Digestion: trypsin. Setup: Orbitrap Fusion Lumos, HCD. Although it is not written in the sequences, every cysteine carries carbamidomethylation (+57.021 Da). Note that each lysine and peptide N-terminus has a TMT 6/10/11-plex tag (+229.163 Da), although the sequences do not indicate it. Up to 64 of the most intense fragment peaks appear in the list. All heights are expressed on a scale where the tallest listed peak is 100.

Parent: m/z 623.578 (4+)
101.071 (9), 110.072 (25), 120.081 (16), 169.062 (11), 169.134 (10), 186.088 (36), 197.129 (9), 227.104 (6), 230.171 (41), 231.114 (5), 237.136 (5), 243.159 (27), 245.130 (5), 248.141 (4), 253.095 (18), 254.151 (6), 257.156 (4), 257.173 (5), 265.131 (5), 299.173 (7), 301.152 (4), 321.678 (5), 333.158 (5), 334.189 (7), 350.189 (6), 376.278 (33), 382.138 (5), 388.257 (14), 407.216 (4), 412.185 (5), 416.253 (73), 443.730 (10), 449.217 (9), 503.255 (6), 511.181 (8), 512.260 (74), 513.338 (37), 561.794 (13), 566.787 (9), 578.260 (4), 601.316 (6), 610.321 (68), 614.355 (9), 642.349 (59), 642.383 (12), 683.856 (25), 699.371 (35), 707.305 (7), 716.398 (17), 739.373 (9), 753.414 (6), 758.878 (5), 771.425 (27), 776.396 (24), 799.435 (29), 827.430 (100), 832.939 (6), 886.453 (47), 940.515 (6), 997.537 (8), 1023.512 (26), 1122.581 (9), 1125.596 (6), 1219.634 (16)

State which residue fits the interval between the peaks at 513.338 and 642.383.
Delta = 129.045; match: glutamate (E) (residue mass 129.043).

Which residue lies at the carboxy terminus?
Lysine, symbol K.

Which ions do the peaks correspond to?
376.278  y1+ +K
513.338  y2+ +H
257.173  y2++
642.383  y3+ +E
771.425  y4+ +E
886.453  y5+ +D
443.730  y5++
1023.512  y6+ +H
512.260  y6++
1122.581  y7+ +V
561.794  y7++
1219.634  y8+ +P
610.321  y8++
407.216  y8+++
683.856  y9++ +F
776.396  y11++ +GQ
832.939  y12++ +I
416.253  b1+ +W
642.349  b3+ +PE
699.371  b4+ +G
827.430  b5+ +Q
940.515  b6+ +I
997.537  b7+ +G
1125.596  b8+ +Q
753.414  y4-H2O+
503.255  y6-H2O++
601.316  y8-H2O++
739.373  y10-NH3++
388.257  a1+
614.355  a3+
799.435  a5+
169.134  PV-CO internal
186.088  GQ internal
197.129  PV internal
227.104  PE internal
237.136  VH internal
245.130  FP internal
253.095  HD internal
299.173  GQI internal
333.158  GQF internal
334.189  PVH internal
382.138  HDE internal
412.185  PEGQ internal
449.217  PVHD internal
511.181  HDEE internal
578.260  PVHDE internal
707.305  PVHDEE internal
101.071  Q immonium
110.072  H immonium
120.081  F immonium
230.171  cleaved tag

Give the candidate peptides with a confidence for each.
WPEGQIGQFPVHDEEHK, 0.99